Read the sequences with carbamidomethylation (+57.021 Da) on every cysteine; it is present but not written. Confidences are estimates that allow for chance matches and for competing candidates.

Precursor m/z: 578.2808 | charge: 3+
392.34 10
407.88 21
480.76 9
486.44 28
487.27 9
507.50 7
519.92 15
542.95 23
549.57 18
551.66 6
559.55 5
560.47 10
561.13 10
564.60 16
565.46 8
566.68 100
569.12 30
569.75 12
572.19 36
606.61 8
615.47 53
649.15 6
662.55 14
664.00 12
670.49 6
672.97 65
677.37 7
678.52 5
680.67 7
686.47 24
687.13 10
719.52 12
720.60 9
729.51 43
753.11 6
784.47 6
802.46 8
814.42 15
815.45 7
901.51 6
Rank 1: QFLDTNTVHVADNMK
Certainty: 0.99
Runners-up: none close
Modifications: none
Chemical formula: C74H117N21O25S
Matched intensity: 45%
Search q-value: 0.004
From protein: Small ribosomal subunit protein mS40 (A0A8W8KU82)
Identified fragments: 392.34 -> y3 | 407.88 -> y7^2+ | 486.44 -> b4-18 | 487.27 -> b4-18 isotope | 507.50 -> y4 | 519.92 -> b9-18^2+ | 615.47 -> y11^2+ | 662.55 -> b12-18^2+ | 672.97 -> y12^2+ | 677.37 -> y6 | 719.52 -> b6 | 729.51 -> y13^2+ | 814.42 -> y7 | 815.45 -> y7 isotope | 901.51 -> b8-18

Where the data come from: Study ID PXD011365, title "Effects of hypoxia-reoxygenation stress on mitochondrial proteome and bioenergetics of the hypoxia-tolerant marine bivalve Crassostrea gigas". Sampled organism(s): Magallana gigas. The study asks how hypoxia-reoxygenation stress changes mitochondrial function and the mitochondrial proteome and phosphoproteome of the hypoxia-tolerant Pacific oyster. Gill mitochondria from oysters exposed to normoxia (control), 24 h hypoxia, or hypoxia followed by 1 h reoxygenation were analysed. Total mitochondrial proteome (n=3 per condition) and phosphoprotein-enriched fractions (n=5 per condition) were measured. The sample: material: gill mitochondria; extract: phosphoprotein-enriched mitochondrial proteins. Digest: trypsin. Fragment m/z values are accurate only to about 0.5.